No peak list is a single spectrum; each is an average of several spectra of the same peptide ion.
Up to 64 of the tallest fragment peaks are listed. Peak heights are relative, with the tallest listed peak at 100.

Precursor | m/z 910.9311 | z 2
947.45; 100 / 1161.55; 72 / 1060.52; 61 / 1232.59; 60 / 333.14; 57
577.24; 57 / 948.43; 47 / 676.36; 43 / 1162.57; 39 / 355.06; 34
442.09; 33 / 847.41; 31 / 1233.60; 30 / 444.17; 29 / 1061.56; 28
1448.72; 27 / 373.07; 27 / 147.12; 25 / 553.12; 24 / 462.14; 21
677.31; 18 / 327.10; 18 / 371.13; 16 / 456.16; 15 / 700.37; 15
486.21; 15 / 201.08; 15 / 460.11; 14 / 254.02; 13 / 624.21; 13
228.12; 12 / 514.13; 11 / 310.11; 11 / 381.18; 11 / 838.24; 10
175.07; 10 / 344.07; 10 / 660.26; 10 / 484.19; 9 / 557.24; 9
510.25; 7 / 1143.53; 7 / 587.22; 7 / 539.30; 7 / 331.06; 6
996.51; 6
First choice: EGGESEATLTGLVDEWK
Assignment confidence: firm
Next best: none found
PTMs: none; Monoisotopic mass: 1819.8476 Da; Matched intensity: 73%; Cleavages seen: 11 of 16
Fragment assignments:
| m/z | ion |
|---|---|
| 147.12 | y1 |
| 333.14 | y2 |
| 462.14 | y3 |
| 577.24 | y4 |
| 676.36 | y5 |
| 947.45 | y8 |
| 1060.52 | y9 |
| 1161.55 | y10 |
| 1232.59 | y11 |
| 1448.72 | y13 |
| 373.07 | b4 |
| 460.11 | b5 |
| 660.26 | b7 |
| 444.17 | y3-18 |
| 1143.53 | y10-18 |
| 355.06 | b4-18 |
| 442.09 | b5-18 |
| 677.31 | y5 iso1 |
| 948.43 | y8 iso1 |
| 1061.56 | y9 iso1 |
| 1162.57 | y10 iso1 |
| 1233.60 | y11 iso1 |

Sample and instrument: Sampled organism(s): Zea mays. Fragmentation | HCD. Fragment m/z values are accurate only to about 0.5.